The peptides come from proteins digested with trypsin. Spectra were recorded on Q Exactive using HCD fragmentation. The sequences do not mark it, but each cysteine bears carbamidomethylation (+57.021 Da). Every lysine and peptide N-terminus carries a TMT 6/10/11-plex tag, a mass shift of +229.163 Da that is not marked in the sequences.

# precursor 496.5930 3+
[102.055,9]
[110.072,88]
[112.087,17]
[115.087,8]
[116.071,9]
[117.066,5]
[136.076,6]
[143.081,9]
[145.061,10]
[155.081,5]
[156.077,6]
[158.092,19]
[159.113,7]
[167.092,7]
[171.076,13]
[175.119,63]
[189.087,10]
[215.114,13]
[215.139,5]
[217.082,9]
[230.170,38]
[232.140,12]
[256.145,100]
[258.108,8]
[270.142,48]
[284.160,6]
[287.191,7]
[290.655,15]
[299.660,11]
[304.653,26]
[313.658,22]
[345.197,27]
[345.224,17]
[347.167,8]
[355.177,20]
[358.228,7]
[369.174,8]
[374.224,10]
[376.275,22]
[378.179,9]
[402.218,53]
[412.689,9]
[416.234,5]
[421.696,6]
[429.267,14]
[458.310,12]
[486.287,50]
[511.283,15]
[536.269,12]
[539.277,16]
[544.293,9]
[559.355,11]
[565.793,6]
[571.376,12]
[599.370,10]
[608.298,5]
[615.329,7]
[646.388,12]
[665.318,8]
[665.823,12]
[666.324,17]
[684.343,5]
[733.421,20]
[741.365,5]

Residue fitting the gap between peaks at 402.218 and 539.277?
The gap amounts to 137.059; the matching residue is histidine (H) at residue mass 137.059.

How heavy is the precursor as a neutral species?
1486.757 Da = 3 × (m/z − 1.00728).

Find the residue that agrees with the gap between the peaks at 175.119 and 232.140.
They sit 57.021 apart, and that matches glycine (G) (residue mass 57.021).

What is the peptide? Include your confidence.
DGHSESSTLIGR [99%]

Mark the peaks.
y1 +R = 175.119, y2 +G = 232.140, y3 +I = 345.224, y4 +L = 458.310, y5 +T = 559.355, y6 +S = 646.388, y7 +S = 733.421, b1 +D = 345.197, b2 +G = 402.218, b3 +H = 539.277, b3^2 = 270.142, b4^2 +S = 313.658, b5^2 +E = 378.179, b6^2 +S = 421.696, y1-NH3 = 158.092, y2-NH3 = 215.114, b4-H2O = 608.298, b4-H2O^2 = 304.653, b5-H2O^2 = 369.174, b6-H2O^2 = 412.689, a2 = 374.224, a3 = 511.283, int ST-H2O = 171.076, int ST = 189.087, int TL = 215.139, int SE = 217.082, Imm-E = 102.055, Imm-H = 110.072, Imm-R-NH3 = 112.087, tag ion = 230.170

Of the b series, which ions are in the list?
b1, b2, b3, b4, b5 and b6.

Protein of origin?
Bone morphogenetic protein 1 (BMP1, P13497), residues 497 to 508.

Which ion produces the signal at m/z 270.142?
At m/z 270.142 the ion is b3^2, which denotes the first 3 residues (DGH), charge 2+.